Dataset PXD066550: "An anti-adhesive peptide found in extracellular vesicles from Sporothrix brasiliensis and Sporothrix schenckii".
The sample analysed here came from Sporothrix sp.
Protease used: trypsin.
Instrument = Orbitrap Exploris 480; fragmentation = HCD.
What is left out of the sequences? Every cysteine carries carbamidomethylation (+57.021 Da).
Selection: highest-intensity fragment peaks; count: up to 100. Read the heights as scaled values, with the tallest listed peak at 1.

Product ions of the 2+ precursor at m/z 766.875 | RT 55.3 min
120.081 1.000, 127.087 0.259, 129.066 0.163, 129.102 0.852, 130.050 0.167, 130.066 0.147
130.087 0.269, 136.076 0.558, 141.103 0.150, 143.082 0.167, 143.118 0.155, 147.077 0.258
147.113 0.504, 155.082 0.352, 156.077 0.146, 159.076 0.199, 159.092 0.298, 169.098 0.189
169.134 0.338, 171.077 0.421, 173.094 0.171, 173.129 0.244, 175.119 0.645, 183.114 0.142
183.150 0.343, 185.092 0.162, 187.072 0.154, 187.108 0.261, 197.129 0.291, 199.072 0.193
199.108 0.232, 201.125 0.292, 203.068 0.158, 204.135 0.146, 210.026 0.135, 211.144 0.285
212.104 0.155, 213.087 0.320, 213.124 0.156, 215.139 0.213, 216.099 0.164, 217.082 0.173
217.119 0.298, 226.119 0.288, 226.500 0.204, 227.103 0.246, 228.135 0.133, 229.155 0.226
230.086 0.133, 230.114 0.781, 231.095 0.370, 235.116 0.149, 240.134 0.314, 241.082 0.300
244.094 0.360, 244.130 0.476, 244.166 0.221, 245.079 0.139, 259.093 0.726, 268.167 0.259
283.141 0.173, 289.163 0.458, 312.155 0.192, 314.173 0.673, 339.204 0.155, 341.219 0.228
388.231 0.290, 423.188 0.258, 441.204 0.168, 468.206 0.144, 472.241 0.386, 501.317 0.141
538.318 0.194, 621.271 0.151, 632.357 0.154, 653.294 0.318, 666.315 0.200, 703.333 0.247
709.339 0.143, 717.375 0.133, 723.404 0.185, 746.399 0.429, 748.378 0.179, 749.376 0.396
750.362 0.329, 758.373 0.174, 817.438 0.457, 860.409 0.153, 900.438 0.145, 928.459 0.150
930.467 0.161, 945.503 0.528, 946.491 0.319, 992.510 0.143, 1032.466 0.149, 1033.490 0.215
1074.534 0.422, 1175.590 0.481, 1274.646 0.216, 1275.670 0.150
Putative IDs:
1. EEVTEQANMLVGGR (near certain)
PTMs: none | Chemical formula: C62H105N19O24S | Theoretical neutral mass: 1531.7301 Da | Share of listed intensity explained: 22% | Protein: Transcriptional regulator (SNF2, A0ABP0DUB0) | Position in protein: 564-577 | Order taken from the database: none
Annotated peaks: 175.12 y1 | 289.16 y3 | 388.23 y4 | 501.32 y5 | 632.36 y6 | 746.40 y7 | 817.44 y8 | 945.50 y9 | 1074.53 y10 | 1175.59 y11 | 1274.65 y12 | 259.09 b2 | 928.46 y9-NH3 | 241.08 b2-H2O | 441.20 b4-H2O | 231.10 a2